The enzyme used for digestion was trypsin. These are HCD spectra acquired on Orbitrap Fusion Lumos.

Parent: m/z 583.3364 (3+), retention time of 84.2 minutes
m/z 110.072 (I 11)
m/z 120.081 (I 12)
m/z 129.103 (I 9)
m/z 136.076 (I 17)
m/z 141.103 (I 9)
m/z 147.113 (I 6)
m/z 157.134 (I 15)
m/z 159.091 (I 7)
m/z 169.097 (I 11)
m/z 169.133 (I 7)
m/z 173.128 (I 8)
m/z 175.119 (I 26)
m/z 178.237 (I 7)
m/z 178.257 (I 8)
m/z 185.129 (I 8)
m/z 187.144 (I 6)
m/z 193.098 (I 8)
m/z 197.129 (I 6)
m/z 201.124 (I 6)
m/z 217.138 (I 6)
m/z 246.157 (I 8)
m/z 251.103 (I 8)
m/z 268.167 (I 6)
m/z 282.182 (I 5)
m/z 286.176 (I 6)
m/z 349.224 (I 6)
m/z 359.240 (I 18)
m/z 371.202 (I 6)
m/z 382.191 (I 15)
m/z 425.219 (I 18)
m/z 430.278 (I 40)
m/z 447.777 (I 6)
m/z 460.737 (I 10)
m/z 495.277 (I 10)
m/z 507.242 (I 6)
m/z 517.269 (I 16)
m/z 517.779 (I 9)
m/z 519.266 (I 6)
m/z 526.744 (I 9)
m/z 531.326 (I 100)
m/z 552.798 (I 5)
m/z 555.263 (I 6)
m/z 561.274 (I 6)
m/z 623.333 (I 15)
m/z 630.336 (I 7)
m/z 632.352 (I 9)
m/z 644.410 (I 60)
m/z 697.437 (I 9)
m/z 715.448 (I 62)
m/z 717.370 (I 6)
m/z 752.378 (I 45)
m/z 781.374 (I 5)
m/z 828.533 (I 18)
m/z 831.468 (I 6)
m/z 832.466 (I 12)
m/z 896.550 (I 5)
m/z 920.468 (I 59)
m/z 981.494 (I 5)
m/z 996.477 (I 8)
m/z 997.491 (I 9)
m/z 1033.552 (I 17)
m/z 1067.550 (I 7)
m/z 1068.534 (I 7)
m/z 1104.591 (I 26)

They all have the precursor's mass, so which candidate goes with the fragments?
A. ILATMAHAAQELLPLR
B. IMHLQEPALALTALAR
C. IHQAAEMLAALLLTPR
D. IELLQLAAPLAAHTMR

The answer is B.

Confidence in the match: 0.99
Fragment matches: {"175.119": "y1", "246.157": "y2", "359.240": "y3", "430.278": "y4", "531.326": "y5", "644.410": "y6", "715.448": "y7", "828.533": "y8", "382.191": "b3", "495.277": "b4", "623.333": "b5", "752.378": "b6", "425.219": "b7++", "920.468": "b8", "460.737": "b8++", "1033.552": "b9", "1104.591": "b10", "552.798": "b10++", "697.437": "y7-H2O", "349.224": "y7-H2O++", "217.138": "a2", "141.103": "PA-CO internal", "157.134": "AL-CO internal", "169.097": "PA internal", "185.129": "AL internal", "268.167": "ALT-H2O internal", "282.182": "PAL internal", "286.176": "ALT internal", "110.072": "Imm-H"}